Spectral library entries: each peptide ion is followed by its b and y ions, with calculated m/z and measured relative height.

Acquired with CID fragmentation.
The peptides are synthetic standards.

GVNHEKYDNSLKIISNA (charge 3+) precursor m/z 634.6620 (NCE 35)
269.124	1	b5++
271.140	1	b3
291.130	8	y3
333.172	1	b6++
404.214	5	y4
408.199	8	b4
414.704	6	b7++
472.217	37	b8++
480.280	5	y9++
517.298	9	y5
529.239	19	b9++
537.242	10	b5
537.793	5	y10++
572.755	22	b10++
619.325	85	y11++
629.297	4	b11++
645.393	14	y6
665.337	5	b6
683.372	5	y12++
693.344	19	b12++
747.894	17	y13++
749.886	53	b13++
758.477	15	y7
806.428	100	b14++
816.423	18	y14++
828.400	13	b7
845.509	13	y8
849.944	72	b15++
873.444	10	y15++
906.966	44	b16++
922.979	1	y16++
943.427	9	b8
959.552	13	y9
1057.470	3	b9
1074.579	3	y10
1257.586	3	b11

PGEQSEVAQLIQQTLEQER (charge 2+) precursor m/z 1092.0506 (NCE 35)
412.183	15	b4
432.220	14	y3
499.215	4	b5
561.263	18	y4
628.257	14	b6
629.344	4	y10++
674.347	19	y5
693.373	1	y11++
727.326	24	b7
728.891	1	y12++
775.394	35	y6
798.363	17	b8
842.947	1	y14++
886.463	13	y15++
903.453	37	y7
926.421	28	b9
950.492	2	y16++
1015.013	11	y17++
1031.512	100	y8
1039.505	37	b10
1043.524	3	y18++
1144.596	70	y9
1152.589	36	b11
1257.680	49	y10
1280.648	16	b12
1385.738	42	y11
1408.707	14	b13
1456.775	65	y12
1509.754	7	b14
1555.844	21	y13
1622.838	6	b15
1684.886	7	y14
1751.881	9	b16
1771.918	8	y15
1879.940	3	b17

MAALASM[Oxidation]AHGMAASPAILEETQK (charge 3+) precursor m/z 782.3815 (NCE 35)
274.122	15	b3
275.171	5	y2
317.656	2	y5++
374.198	2	y6++
376.219	6	y3
387.206	5	b4
430.740	4	y7++
458.243	12	b5
466.258	2	y8++
479.218	5	b10++
505.262	16	y4
514.785	69	y9++
544.738	6	b11++
545.275	11	b6
558.301	25	y10++
580.256	23	b12++
593.819	9	y11++
615.775	17	b13++
629.338	5	y12++
634.304	45	y5
659.291	51	b14++
692.311	8	b7
694.858	10	y13++
707.817	13	b15++
723.369	9	y14++
743.336	28	b16++
747.388	100	y6
763.348	15	b8
791.898	8	y15++
799.878	24	b17++
827.417	17	y16++
856.420	31	b18++
860.472	24	y7
900.407	9	b9
920.941	7	b19++
931.509	13	y8
944.451	63	y18++
957.428	8	b10
979.969	56	y19++
985.463	19	b20++
1028.562	76	y9
1035.986	11	b21++
1036.511	40	y20++
1072.030	53	y21++
1088.469	41	b11
1100.016	17	b22++
1107.548	18	y22++
1115.594	26	y10
1159.506	7	b12
1186.631	10	y11
1230.543	14	b13
1257.668	3	y12
1317.575	23	b14

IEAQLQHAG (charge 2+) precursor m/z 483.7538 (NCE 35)
243.134	50	b2
284.135	16	y3
314.171	9	b3
362.690	5	y7++
410.719	7	b7++
412.194	15	y4
427.212	6	y8++
442.230	14	b4
446.238	13	b8++
525.278	19	y5
555.314	10	b5
653.337	12	y6
683.372	9	b6
724.374	100	y7
820.431	2	b7
853.416	6	y8

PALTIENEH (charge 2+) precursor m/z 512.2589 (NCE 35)
156.077	7	y1
169.097	39	b2
282.181	26	b3
285.119	3	y2
371.672	20	y6++
383.229	20	b4
399.162	20	y3
428.214	6	y7++
463.733	3	y8++
496.313	20	b5
528.205	31	y4
625.356	8	b6
641.289	54	y5
739.398	3	b7
742.337	100	y6
855.421	83	y7
868.441	11	b8
926.458	21	y8

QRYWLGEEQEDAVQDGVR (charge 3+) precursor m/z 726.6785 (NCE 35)
274.187	1	y2
285.167	2	b2
287.651	1	y5++
331.209	9	y3
337.185	2	y6++
372.704	2	y7++
374.200	2	b5++
402.711	3	b6++
430.217	2	y8++
446.236	20	y4
448.230	2	b3
467.233	5	b7++
494.738	22	y9++
531.754	7	b8++
558.768	5	y10++
574.294	40	y5
595.783	11	b9++
623.289	7	y11++
634.310	11	b4
660.304	28	b10++
673.363	37	y6
687.810	9	y12++
716.321	12	y13++
717.818	100	b11++
744.400	23	y7
747.394	16	b5
753.336	20	b12++
772.863	7	y14++
802.871	32	b13++
804.415	12	b6
859.427	28	y8
865.903	4	y15++
866.900	11	b14++
924.413	12	b15++
933.458	11	b7
947.434	4	y16++
952.924	7	b16++
988.469	18	y9
1002.458	13	b17++
1025.485	4	y17++
1062.500	5	b8
1116.528	4	y10
1190.559	2	b9
1245.571	2	y11

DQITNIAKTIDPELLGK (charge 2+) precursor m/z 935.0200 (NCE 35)
317.218	4	y3
357.177	2	b3
430.302	6	y4
458.225	3	b4
572.267	2	b5
607.325	1	b11++
649.390	1	y12++
656.398	100	y6
685.352	12	b6
706.411	4	y13++
720.372	2	b13++
756.389	9	b7
756.935	11	y14++
771.425	10	y7
776.914	4	b14++
813.477	7	y15++
833.457	4	b15++
861.967	4	b16++
877.507	24	y16++
884.509	10	y8
985.556	25	y9
1098.615	10	b10
1113.651	11	y10
1184.688	22	y11
1213.642	83	b11
1297.773	4	y12
1310.695	1	b12
1411.816	3	y13
1439.738	4	b13
1512.863	4	y14
1552.822	3	b14
1625.947	1	y15
1665.906	4	b15
1722.927	1	b16

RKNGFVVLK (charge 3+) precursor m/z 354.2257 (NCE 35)
143.105	4	b2++
147.113	47	y1
200.127	4	b3++
228.638	2	b4++
229.670	10	y4++
260.197	55	y2
285.203	24	b2
302.172	24	b5++
303.205	10	y5++
331.715	10	y6++
359.265	27	y3
388.737	6	y7++
399.246	18	b3
401.240	47	b7++
452.784	12	y8++
456.268	10	b4
457.782	41	b8++
458.334	100	y4
603.336	6	b5
605.402	4	y5
662.424	8	y6
702.405	10	b6

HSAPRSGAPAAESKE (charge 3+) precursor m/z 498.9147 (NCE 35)
148.060	4	y1
276.155	1	y2
318.664	2	b6++
347.175	25	b7++
363.187	8	y3
366.182	100	y7++
382.694	62	b8++
401.701	5	y8++
430.211	2	y9++
431.220	7	b9++
466.738	13	b10++
473.727	4	y10++
492.230	16	y4
551.778	1	y11++
563.267	15	y5
566.778	18	b12++
600.304	1	y12++
610.294	9	b13++
634.304	8	y6
636.321	2	b6
674.342	22	b14++
693.343	5	b7
731.357	54	y7
764.380	51	b8
802.394	1	y8
859.416	2	y9

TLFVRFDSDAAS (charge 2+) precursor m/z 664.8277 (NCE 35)
215.139	2	b2
362.207	1	b3
434.693	4	y8++
450.183	2	y5
461.276	8	b4
541.269	5	b9++
557.762	12	y10++
565.210	2	y6
576.788	33	b10++
612.306	100	b11++
614.304	4	y11++
617.377	11	b5
712.278	1	y7
764.445	2	b6
868.380	5	y8
879.472	6	b7
966.504	4	b8
967.448	5	y9
1081.531	5	b9
1114.516	9	y10
1152.568	11	b10
1223.605	1	b11

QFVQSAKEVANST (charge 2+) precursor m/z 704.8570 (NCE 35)
276.134	6	b2
321.140	6	y3
375.203	16	b3
392.178	8	y4
410.214	2	y8++
453.730	4	y9++
459.738	4	b8++
491.246	6	y5
503.261	12	b4
509.272	6	b9++
517.759	4	y10++
544.790	8	b10++
567.293	24	y11++
590.293	27	b5
601.812	24	b11++
620.289	12	y6
640.828	12	y12++
645.328	100	b12++
661.330	24	b6
748.384	10	y7
789.425	4	b7
819.421	12	y8
906.453	16	y9
918.468	8	b8
1017.536	45	b9
1034.511	16	y10
1088.573	24	b10
1133.580	12	y11
1202.616	4	b11

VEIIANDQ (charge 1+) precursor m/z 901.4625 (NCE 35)
262.103	3	y2
342.202	8	b3
376.146	9	y3
447.183	49	y4
455.286	23	b4
526.324	35	b5
560.267	55	y5
640.366	57	b6
673.352	33	y6
755.393	100	b7